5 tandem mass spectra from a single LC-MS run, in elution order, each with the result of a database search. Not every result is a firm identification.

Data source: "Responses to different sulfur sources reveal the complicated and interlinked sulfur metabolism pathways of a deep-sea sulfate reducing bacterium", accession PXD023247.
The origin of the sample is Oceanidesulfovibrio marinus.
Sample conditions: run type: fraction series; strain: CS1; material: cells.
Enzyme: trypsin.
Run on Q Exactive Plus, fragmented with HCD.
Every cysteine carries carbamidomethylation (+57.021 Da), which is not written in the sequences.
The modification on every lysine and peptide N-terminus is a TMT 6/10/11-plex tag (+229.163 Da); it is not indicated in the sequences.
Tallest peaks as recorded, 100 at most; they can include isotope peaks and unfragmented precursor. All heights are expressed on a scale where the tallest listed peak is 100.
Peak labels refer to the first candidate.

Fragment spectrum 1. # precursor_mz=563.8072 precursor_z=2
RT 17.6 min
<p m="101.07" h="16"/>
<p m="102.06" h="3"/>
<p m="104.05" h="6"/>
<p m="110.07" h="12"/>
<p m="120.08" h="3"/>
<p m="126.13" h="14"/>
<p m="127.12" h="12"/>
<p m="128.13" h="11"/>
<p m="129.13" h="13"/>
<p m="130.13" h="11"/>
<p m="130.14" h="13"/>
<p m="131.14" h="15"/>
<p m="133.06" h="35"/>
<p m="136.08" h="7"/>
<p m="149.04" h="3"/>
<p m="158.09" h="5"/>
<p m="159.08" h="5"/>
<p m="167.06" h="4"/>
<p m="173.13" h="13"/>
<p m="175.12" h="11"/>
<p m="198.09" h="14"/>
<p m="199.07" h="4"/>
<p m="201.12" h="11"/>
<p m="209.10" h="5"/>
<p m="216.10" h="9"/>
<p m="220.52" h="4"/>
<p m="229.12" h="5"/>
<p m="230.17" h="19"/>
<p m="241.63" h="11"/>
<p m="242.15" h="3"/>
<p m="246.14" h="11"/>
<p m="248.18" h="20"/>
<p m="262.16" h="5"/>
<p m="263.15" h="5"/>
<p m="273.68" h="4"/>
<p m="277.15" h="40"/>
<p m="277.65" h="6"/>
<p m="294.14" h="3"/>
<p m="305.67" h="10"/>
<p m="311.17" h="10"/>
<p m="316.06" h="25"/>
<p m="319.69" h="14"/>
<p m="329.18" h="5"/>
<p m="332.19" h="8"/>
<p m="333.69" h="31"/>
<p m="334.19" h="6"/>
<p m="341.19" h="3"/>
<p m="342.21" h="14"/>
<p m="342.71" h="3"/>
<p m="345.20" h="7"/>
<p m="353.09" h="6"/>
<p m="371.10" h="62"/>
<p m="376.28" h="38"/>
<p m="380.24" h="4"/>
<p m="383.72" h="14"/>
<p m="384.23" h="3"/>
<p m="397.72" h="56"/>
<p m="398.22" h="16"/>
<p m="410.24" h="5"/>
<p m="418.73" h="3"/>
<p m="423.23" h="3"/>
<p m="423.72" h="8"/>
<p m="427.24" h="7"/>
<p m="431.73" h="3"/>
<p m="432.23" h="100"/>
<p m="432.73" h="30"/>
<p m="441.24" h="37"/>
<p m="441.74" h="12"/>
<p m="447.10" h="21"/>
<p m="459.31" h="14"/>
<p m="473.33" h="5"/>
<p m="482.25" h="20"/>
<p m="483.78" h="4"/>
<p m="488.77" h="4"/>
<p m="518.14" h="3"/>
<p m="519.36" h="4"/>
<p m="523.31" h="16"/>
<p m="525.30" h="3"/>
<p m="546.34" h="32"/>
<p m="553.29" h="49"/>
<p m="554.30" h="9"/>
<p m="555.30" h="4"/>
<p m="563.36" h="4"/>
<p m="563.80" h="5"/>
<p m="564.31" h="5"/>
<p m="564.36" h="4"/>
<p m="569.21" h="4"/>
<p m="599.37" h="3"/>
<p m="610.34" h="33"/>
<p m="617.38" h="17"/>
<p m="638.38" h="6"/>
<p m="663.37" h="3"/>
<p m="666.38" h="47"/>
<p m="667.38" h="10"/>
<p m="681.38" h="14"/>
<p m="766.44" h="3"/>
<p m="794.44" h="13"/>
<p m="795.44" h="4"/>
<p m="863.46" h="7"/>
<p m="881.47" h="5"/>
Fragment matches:
mz,ion
133.06,y1 +N
246.14,y2 +L
345.20,b1 +D
482.25,b2 +H
553.29,b3 +A
666.38,b4 +L
333.69,b4^2
794.44,b5 +Q
397.72,b5^2
881.47,b6 +S
441.24,b6^2
229.12,y2-NH3
863.46,b6-H2O
432.23,b6-H2O^2
488.77,b7-H2O^2
525.30,a3
638.38,a4
766.44,a5
563.80,precursor^2
311.17,internal LQS-H2O
329.18,internal LQS
101.07,imm(Q)
110.07,imm(H)
230.17,whole tag
126.13,tag reporter
127.12,tag reporter
128.13,tag reporter
129.13,tag reporter
130.13,tag reporter
130.14,tag reporter
131.14,tag reporter
334.19,b4^2+i
398.22,b5^2+i
432.73,b6-H2O^2+i
441.74,b6^2+i
554.30,b3+i
555.30,b3+2i
564.31,precursor^2+i
667.38,b4+i
795.44,b5+i
Proposed peptides:
- DHALQSLN (0.99)
Share of listed intensity explained: 53% | Bonds covered: 7 of 7 | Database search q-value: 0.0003

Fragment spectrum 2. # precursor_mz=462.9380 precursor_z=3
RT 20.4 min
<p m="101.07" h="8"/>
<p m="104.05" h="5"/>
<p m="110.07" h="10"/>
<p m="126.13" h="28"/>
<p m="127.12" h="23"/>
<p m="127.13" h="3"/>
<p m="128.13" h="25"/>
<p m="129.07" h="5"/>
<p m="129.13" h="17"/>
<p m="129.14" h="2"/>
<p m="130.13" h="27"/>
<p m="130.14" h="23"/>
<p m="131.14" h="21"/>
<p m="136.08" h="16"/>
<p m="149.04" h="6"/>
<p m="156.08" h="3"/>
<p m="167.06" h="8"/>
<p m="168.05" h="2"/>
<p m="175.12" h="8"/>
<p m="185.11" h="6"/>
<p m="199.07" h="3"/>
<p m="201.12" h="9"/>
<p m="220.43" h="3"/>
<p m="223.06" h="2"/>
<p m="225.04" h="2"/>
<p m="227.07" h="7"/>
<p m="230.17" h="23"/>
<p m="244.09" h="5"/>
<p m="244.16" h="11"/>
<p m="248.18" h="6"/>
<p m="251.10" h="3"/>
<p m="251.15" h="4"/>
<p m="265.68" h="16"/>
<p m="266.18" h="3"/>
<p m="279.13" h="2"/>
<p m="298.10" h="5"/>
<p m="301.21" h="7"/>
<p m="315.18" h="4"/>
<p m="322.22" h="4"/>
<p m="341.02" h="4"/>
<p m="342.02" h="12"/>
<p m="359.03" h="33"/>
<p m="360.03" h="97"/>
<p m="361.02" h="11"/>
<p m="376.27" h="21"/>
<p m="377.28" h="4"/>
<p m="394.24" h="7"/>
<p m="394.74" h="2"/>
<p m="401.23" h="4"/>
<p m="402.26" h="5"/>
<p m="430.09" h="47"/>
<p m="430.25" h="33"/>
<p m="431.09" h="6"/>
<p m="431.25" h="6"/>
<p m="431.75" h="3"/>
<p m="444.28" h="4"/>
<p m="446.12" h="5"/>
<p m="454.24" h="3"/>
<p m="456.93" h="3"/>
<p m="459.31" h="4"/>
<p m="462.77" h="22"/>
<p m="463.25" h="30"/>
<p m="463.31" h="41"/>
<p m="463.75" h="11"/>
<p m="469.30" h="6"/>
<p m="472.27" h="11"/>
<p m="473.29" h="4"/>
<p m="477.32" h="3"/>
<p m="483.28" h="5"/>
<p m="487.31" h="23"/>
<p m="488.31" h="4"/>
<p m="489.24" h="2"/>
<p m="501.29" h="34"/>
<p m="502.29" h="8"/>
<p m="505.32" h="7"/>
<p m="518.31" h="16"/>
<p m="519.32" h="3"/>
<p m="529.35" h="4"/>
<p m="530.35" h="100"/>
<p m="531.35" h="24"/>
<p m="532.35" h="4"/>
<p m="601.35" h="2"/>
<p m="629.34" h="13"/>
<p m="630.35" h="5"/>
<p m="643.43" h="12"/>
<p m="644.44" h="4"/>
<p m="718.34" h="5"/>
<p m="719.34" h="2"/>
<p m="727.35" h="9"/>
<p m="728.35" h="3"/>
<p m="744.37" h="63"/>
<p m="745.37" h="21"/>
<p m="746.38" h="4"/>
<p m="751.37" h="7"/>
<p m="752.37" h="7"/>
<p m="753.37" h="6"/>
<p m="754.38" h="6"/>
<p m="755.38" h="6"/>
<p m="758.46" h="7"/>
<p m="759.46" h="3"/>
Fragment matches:
mz,ion
376.27,y1 +K
459.31,y2 +T(-h2o)
530.35,y3 +A
265.68,y3^2
643.43,y4 +I
322.22,y4^2
758.46,y5 +D
301.21,b1 +A
430.25,b2 +E
501.29,b3 +A
629.34,b4 +Q
744.37,b5 +D
483.28,b3-H2O
727.35,b5-NH3
402.26,a2
473.29,a3
601.35,a4
456.93,precursor-H2O^3
101.07,imm(Q)
230.17,whole tag
126.13,tag reporter
127.12,tag reporter
127.13,tag reporter
128.13,tag reporter
129.13,tag reporter
129.14,tag reporter
130.13,tag reporter
130.14,tag reporter
131.14,tag reporter
266.18,y3^2+i
377.28,y1+i
431.25,b2+i
502.29,b3+i
531.35,y3+i
532.35,y3+2i
630.35,b4+i
644.44,y4+i
728.35,b5-NH3+i
745.37,b5+i
746.38,b5+2i
759.46,y5+i
Proposed peptides:
- AEAQDIAT(-h2o)K (0.85)
Share of listed intensity explained: 51% | Bonds covered: 8 of 8 | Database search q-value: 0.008 | Protein's organism: Oceanidesulfovibrio marinus

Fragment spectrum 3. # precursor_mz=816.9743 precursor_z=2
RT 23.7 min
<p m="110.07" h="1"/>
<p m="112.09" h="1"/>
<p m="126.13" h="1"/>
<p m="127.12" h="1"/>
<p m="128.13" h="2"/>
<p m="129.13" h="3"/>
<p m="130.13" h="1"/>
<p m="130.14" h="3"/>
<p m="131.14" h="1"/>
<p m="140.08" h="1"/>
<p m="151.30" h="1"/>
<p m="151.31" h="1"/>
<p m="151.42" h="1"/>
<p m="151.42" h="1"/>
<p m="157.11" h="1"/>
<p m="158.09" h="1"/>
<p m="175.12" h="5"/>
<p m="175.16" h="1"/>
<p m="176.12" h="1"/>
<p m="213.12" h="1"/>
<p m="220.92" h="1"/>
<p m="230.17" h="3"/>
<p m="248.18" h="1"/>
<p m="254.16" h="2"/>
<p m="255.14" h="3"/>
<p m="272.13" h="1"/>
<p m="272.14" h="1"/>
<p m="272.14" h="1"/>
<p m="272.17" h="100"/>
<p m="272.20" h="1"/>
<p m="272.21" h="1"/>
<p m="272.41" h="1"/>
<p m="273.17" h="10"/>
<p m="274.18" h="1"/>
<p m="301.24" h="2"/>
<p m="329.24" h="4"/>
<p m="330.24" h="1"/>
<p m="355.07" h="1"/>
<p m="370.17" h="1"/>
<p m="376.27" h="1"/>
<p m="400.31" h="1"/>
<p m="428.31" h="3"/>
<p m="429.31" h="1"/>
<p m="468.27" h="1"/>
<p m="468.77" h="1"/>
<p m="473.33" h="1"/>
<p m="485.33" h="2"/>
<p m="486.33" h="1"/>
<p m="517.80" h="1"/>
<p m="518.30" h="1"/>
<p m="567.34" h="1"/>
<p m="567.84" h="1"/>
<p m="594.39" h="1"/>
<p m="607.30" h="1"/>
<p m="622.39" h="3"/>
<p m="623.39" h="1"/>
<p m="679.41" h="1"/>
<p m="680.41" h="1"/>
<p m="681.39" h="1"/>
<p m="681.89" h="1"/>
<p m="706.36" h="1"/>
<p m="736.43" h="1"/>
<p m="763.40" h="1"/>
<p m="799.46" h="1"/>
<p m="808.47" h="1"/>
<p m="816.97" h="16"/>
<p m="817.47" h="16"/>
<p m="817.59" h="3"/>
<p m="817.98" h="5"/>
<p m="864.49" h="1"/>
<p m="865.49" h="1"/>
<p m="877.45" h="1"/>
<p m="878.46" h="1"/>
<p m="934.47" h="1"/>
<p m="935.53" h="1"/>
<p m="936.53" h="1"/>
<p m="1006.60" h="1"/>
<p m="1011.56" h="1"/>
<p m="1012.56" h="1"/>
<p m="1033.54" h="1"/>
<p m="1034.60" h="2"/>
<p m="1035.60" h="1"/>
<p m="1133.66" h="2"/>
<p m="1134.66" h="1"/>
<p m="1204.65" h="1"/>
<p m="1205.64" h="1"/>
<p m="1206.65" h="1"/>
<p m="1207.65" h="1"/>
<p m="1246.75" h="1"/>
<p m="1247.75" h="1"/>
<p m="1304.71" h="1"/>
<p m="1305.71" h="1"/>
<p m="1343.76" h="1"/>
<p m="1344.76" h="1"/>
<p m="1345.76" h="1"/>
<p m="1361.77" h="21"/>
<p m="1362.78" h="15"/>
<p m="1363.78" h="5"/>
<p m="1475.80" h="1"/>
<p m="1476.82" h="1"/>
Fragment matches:
mz,ion
175.12,y1 +R
272.17,y2 +P
1011.56,y10
1205.64,y12 +GH
1304.71,y13 +V
329.24,b1 +V
428.31,b2 +V
485.33,b3 +G
622.39,b4 +H
679.41,b5 +G
736.43,b6 +G
864.49,b7 +Q
935.53,b8 +A
468.27,b8^2
1034.60,b9 +V
517.80,b9^2
1133.66,b10 +V
567.34,b10^2
1246.75,b11 +I
1361.77,b12 +D
681.39,b12^2
157.11,y1-H2O
158.09,y1-NH3
254.16,y2-H2O
255.14,y2-NH3
370.17,y3-NH3
1343.76,b12-H2O
1344.76,b12-NH3
301.24,a1
400.31,a2
594.39,a4
1006.60,a9
816.97,precursor^2
110.07,imm(H)
112.09,imm(R-NH3)
230.17,whole tag
126.13,tag reporter
127.12,tag reporter
128.13,tag reporter
129.13,tag reporter
130.13,tag reporter
130.14,tag reporter
131.14,tag reporter
176.12,y1+i
330.24,b1+i
429.31,b2+i
468.77,b8^2+i
486.33,b3+i
518.30,b9^2+i
567.84,b10^2+i
623.39,b4+i
680.41,b5+i
681.89,b12^2+i
817.47,precursor^2+i
817.98,precursor^2+2i
865.49,b7+i
936.53,b8+i
1012.56,y10+i
1035.60,b9+i
1134.66,b10+i
1206.65,y12+i
1207.65,y12+2i
1247.75,b11+i
1305.71,y13+i
1345.76,b12-NH3+i
1362.78,b12+i
1363.78,b12+2i
Proposed peptides:
- VVGHGGQAVVIDPR (0.99)
Share of listed intensity explained: 90% | Bonds covered: 13 of 13 | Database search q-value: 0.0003

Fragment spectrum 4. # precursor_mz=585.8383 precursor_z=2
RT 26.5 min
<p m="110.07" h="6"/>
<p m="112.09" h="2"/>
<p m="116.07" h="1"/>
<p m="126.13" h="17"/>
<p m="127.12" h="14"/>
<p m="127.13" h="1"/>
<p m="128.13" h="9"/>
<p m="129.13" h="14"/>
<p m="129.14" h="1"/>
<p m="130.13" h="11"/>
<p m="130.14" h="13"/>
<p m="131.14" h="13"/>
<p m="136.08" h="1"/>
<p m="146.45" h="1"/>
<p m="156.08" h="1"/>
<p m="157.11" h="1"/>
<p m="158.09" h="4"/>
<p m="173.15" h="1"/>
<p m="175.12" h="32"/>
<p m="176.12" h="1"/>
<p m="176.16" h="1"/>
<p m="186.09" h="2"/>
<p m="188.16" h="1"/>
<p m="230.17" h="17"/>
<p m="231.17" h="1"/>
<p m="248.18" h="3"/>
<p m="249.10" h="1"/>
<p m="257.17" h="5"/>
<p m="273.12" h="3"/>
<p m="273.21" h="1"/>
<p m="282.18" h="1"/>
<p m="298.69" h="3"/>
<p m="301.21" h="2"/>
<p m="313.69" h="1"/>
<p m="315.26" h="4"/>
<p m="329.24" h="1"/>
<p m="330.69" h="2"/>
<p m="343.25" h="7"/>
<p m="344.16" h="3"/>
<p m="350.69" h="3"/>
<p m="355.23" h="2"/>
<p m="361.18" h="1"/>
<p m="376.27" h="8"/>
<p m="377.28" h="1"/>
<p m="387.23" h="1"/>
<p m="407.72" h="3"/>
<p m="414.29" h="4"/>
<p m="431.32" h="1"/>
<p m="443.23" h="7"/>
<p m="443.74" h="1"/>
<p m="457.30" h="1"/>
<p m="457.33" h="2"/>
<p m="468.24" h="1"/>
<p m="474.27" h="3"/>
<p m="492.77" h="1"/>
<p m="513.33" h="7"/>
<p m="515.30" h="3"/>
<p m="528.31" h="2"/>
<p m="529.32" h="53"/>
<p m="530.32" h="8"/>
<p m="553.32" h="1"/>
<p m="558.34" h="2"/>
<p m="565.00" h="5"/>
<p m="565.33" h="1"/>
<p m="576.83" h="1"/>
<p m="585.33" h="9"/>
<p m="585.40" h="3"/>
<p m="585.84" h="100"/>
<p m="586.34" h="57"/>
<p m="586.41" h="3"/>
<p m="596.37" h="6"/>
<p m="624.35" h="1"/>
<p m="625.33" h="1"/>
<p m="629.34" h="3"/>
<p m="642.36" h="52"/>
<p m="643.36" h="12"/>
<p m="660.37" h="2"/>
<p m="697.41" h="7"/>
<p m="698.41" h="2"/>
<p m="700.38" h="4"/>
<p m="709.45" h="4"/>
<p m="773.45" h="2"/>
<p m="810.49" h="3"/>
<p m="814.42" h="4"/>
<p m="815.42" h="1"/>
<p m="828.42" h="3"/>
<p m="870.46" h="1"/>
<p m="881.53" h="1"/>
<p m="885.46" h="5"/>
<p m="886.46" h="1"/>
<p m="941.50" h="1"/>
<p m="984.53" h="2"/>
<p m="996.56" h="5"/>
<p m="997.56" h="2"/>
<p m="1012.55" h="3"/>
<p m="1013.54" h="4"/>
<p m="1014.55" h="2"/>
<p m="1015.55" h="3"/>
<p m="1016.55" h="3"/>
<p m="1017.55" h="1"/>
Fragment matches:
mz,ion
175.12,y1 +R
361.18,y3 +AD
474.27,y4 +L
642.36,y6 +PA
828.42,y8 +AD
343.25,b1 +L
414.29,b2 +A
529.32,b3 +D
697.41,b5 +PA
810.49,b6 +L
881.53,b7 +A
996.56,b8 +D
157.11,y1-H2O
158.09,y1-NH3
273.12,y2-NH3
344.16,y3-NH3
624.35,y6-H2O
625.33,y6-NH3
315.26,a1
576.83,precursor-H2O^2
585.84,precursor^2
282.18,internal PAL
468.24,internal PALAD
112.09,imm(R-NH3)
230.17,whole tag
126.13,tag reporter
127.12,tag reporter
127.13,tag reporter
128.13,tag reporter
129.13,tag reporter
129.14,tag reporter
130.13,tag reporter
130.14,tag reporter
131.14,tag reporter
176.12,y1+i
231.17,whole tag+i
530.32,b3+i
586.34,precursor^2+i
643.36,y6+i
698.41,b5+i
997.56,b8+i
Proposed peptides:
- LADPALADR (0.99)
Share of listed intensity explained: 76% | Bonds covered: 7 of 8 | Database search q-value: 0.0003 | Protein's organism: Oceanidesulfovibrio marinus

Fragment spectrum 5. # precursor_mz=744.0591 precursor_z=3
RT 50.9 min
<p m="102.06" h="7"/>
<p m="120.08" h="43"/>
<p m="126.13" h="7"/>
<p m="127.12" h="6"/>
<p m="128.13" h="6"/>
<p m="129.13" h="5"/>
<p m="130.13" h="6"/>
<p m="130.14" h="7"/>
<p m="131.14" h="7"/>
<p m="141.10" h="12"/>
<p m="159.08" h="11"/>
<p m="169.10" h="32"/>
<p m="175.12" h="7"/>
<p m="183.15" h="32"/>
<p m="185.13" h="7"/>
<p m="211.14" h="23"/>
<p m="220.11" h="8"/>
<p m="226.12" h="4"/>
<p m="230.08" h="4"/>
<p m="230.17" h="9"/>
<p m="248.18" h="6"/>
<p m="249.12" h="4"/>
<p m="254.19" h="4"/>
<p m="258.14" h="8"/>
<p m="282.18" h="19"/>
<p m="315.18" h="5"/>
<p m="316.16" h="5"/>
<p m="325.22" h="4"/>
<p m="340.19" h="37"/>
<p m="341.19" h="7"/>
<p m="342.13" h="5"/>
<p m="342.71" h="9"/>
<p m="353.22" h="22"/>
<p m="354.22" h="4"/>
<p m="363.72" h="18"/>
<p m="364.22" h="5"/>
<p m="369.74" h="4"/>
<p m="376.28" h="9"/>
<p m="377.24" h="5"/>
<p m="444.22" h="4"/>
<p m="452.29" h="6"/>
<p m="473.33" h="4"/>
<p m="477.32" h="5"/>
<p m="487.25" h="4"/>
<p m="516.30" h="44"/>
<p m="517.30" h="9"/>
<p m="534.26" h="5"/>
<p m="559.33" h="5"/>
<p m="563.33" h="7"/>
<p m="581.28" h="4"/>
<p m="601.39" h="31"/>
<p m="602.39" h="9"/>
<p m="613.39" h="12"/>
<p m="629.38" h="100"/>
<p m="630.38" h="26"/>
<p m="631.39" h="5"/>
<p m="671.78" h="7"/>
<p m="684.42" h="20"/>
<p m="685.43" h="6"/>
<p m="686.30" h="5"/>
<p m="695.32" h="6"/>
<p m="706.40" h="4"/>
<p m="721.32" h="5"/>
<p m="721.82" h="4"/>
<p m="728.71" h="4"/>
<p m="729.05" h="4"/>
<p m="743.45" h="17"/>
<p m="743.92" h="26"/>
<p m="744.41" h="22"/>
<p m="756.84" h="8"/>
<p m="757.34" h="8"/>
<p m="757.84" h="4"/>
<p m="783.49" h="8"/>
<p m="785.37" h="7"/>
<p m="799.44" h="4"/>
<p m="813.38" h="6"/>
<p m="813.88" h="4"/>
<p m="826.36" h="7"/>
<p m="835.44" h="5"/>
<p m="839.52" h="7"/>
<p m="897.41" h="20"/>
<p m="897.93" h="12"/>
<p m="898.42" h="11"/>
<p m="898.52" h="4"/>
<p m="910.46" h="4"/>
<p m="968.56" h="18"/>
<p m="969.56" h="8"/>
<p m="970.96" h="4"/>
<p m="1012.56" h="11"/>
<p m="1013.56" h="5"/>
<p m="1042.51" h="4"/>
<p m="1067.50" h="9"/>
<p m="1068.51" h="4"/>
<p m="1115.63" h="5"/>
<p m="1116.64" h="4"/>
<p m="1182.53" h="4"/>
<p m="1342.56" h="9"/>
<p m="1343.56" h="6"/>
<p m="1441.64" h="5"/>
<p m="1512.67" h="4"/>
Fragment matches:
mz,ion
613.39,b4
684.42,b5 +A
783.49,b6 +V
898.52,b7 +D
1012.56,b8 +N
159.08,y2-CH4SO
258.14,y3-CH4SO
102.06,imm(E)
230.17,whole tag
126.13,tag reporter
127.12,tag reporter
128.13,tag reporter
129.13,tag reporter
130.13,tag reporter
130.14,tag reporter
131.14,tag reporter
685.43,b5+i
1013.56,b8+i
Proposed peptides:
- GVLNAVDNINGEIAEAVVGM(ox) (0.75)